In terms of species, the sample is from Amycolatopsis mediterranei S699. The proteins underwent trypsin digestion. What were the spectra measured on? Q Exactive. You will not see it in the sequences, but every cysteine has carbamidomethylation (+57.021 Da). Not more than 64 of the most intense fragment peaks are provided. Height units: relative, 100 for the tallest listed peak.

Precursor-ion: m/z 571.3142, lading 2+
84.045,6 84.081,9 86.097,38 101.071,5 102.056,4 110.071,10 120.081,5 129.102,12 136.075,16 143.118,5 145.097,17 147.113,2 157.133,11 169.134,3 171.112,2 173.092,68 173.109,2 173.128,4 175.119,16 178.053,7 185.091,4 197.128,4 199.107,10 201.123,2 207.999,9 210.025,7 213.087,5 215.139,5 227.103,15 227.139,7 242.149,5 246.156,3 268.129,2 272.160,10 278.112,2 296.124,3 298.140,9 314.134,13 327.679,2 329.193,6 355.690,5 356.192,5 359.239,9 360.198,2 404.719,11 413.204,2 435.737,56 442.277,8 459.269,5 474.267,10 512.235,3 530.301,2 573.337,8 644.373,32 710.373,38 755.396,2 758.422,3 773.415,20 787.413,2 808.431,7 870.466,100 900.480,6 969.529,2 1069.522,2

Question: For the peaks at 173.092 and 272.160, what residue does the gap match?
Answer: A gap of 99.068 fits valine (V), residue mass 99.068.

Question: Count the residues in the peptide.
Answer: The peptide is 11 residues long.

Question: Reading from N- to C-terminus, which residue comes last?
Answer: Arginine, symbol R.

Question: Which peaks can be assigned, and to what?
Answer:
| m/z | ion |
|---|---|
| 175.119 | y1 |
| 246.156 | y2 |
| 359.239 | y3 |
| 474.267 | y4 |
| 573.337 | y5 |
| 644.373 | y6 |
| 773.415 | y7 |
| 870.466 | y8 |
| 435.737 | y8^2 |
| 969.529 | y9 |
| 173.092 | b2 |
| 272.160 | b3 |
| 145.097 | a2 |
| 143.118 | internal AV-CO |
| 169.134 | internal VP-CO |
| 171.112 | internal AV |
| 197.128 | internal VP |
| 199.107 | internal PE-CO |
| 227.103 | internal PE |
| 298.140 | internal PEA |
| 512.235 | internal PEAVD |
| 84.045 | immonium E-H2O |
| 86.097 | immonium L/I |
| 102.056 | immonium E |

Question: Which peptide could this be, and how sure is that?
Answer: TAVPEAVDIAR [99%]

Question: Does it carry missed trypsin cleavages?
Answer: It has none.